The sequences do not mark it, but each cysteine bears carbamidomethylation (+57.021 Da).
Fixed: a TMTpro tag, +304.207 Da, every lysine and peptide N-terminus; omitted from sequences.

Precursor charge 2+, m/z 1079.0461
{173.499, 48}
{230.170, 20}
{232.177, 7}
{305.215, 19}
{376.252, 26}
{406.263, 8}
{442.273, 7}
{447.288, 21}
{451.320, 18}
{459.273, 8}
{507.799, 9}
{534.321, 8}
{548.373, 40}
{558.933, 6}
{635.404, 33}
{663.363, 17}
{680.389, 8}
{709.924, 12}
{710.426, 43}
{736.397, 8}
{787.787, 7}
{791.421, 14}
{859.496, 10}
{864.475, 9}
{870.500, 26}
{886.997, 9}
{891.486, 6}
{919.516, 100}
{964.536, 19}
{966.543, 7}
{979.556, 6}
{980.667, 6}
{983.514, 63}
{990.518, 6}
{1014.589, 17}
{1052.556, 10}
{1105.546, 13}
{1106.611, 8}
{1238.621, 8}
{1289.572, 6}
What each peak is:
ion	m/z
y1 +K	451.320
y2 +P	548.373
y3 +S	635.404
y6 +GGD	864.475
y8 +TS	1052.556
y10 +AD	1238.621
b1 +A	376.252
b2 +A	447.288
b3 +S	534.321
b4 +E	663.363
b5 +Q	791.421
b7 +QA	990.518
b8 +D	1105.546
whole tag	305.215
Possible peptides:
#1 AASEQQADTSGGDSPK | 0.99
PTMs: only the fixed ones | Error: -3.1 ppm | Intensity explained: 34% | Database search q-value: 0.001 | Measured neutral mass: 2156.078 Da | Residues the ladder does not order: T9-S10, G11-D13

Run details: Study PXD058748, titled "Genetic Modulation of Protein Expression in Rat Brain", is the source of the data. The sample originates from Rattus norvegicus. The sample: material: whole brain. Cleavage enzyme: trypsin. Fragmentation was carried out by HCD, with Orbitrap Fusion as the instrument.